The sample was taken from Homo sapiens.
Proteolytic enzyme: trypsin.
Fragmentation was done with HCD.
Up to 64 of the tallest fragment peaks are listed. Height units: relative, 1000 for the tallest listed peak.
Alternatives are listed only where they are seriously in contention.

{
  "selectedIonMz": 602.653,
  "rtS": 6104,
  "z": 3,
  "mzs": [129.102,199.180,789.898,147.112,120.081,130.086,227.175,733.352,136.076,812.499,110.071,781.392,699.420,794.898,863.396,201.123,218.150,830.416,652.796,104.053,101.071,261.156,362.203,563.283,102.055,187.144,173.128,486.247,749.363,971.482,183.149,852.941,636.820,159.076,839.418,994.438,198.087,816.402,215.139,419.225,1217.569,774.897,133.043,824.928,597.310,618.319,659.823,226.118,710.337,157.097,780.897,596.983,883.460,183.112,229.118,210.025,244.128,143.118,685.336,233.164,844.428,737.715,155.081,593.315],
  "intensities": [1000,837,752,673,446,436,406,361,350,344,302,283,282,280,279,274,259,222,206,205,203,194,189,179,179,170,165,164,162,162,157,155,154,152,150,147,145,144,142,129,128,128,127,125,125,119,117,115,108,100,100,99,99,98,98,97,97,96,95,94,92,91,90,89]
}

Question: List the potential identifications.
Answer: TGVIRTALMNMDREAK (confidence 99%)

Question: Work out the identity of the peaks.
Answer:
  102.06 imm E
  104.05 imm M
  129.10 y1-18
  130.09 y1-17
  147.11 y1
  159.08 b2
  201.12 y2-17
  218.15 y2
  596.98 p-17^3+
  618.32 y5
  699.42 b7
  749.36 y6
  774.90 y13^2+
  794.90 b14^2+
  812.50 b8
  830.42 b15^2+
  844.43 y15-17^2+
  852.94 y15^2+
  863.40 y7
  994.44 y8

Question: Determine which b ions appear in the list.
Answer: b2, b7, b8, b14 and b15.

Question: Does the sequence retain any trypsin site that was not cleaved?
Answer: No cut occurred after R5 and R13, so the count is 2.

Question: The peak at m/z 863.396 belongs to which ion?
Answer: That's y7 at m/z 863.396, in other words the last 7 residues (NMDREAK), charge 1+.